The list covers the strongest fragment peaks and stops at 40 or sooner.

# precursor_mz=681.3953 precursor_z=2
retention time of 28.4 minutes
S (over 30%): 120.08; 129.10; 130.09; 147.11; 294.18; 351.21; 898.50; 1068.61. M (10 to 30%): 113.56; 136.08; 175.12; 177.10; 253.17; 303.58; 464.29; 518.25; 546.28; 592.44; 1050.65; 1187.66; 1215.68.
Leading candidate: LRKELEELGFK
Estimated probability: 0.90
Elemental formula: C62H104N16O18
Theoretical neutral mass: 1360.7715 Da
Error: +3.4 ppm
Cleavages seen: 4 of 10
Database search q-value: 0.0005
Labelled peaks: 147.11 y1; 294.18 y2; 351.21 y3; 464.29 y4; 898.50 b7; 1068.61 b9; 1215.68 b10; 129.10 y1-18; 130.09 y1-17; 253.17 b2-17; 120.08 F immonium

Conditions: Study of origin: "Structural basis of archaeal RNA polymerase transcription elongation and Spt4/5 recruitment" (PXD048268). Biological source: Pyrococcus furiosus. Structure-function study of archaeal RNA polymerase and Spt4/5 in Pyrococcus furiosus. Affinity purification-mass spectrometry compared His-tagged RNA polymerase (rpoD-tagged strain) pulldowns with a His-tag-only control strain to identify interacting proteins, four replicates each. Experimental condition: material: His-tag affinity eluate from cell lysate; genotype: His-tagged rpoD (RNA polymerase subunit D); treatment: pulldown bait: His-tagged RNA polymerase; time: 12 hours growth; medium: half-strength SME with yeast extract, peptone, pyruvate; setting: 95 °C, anaerobic. The proteins had been digested by trypsin. The data come from Q Exactive HF.